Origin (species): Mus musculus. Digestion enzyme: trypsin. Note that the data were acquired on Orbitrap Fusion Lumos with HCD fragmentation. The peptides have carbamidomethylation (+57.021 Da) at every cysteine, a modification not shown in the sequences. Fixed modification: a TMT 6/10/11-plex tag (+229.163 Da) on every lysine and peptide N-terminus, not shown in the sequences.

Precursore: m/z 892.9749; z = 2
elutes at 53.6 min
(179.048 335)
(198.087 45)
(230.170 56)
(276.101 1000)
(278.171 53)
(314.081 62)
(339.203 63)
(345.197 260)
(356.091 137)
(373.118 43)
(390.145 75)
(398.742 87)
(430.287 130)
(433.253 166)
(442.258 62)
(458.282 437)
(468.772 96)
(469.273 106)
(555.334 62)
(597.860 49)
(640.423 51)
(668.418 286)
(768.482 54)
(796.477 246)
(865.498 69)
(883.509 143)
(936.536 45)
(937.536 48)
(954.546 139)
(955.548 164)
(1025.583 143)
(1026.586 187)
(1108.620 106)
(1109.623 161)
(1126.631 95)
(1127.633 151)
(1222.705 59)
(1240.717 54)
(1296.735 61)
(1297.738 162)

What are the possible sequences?
DIPLQSAATLGVNPC - 99%

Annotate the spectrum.
276.10 y2+; 458.28 b2+; 179.05 y1+; 668.42 b4+; 345.20 b1+; 796.48 b5+; 955.55 b7+ isotope; 883.51 b6+; 1025.58 b8+; 954.55 b7+; 430.29 a2+; 1108.62 b9-H2O+; 1126.63 b9+; 390.15 y3+; 865.50 b6-H2O+; 339.20 internal-PLQ; 555.33 b3+; 1296.74 b11+; 230.17 tag ion; 768.48 a5+; 640.42 a4+; 937.54 b7-H2O+ isotope; 936.54 b7-H2O+; 373.12 y3-NH3+